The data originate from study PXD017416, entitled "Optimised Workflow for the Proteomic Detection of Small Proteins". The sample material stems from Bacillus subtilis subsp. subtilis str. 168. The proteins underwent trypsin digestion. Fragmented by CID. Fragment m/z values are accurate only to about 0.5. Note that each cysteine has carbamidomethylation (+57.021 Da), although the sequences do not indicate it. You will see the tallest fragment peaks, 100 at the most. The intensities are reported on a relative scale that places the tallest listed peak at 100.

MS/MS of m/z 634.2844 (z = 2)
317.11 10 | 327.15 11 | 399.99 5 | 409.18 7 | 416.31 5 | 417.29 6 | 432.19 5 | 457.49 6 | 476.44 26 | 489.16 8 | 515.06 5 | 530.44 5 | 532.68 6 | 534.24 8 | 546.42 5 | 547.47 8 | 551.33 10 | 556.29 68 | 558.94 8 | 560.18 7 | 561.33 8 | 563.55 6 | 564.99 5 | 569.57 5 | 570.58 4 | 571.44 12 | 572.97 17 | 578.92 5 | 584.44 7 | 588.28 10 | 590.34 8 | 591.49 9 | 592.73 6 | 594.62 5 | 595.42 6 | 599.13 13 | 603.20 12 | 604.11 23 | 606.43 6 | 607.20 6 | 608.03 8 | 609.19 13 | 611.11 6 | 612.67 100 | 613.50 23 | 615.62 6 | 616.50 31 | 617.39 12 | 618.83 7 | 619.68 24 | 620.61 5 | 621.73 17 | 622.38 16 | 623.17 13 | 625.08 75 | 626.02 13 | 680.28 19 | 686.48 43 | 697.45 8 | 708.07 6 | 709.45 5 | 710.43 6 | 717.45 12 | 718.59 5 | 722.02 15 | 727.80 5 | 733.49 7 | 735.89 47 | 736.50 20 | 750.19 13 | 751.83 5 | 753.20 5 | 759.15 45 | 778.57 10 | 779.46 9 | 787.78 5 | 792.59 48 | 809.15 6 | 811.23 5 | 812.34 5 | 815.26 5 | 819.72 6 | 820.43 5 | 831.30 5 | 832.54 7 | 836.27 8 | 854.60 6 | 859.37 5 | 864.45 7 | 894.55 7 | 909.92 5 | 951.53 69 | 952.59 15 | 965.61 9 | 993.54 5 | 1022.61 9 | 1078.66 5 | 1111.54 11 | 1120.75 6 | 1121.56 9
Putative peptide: [Carbamyl]-LCGDVEFEGAK
Chance of being right: 80%
Could also be: none
Observed mass: 1266.554 Da
Explained peaks:
317.11	b_2
476.44	y_9(2+)
489.16	b_4
534.24	y_5-17
551.33	y_5
556.29	y_10(2+)
588.28	b_5
625.08	p-18(2+)
680.28	y_6
717.45	b_6
718.59	b_6+i
864.45	b_7
894.55	y_8
951.53	y_9
952.59	y_9+i
993.54	b_8
1111.54	y_10
1121.56	b_10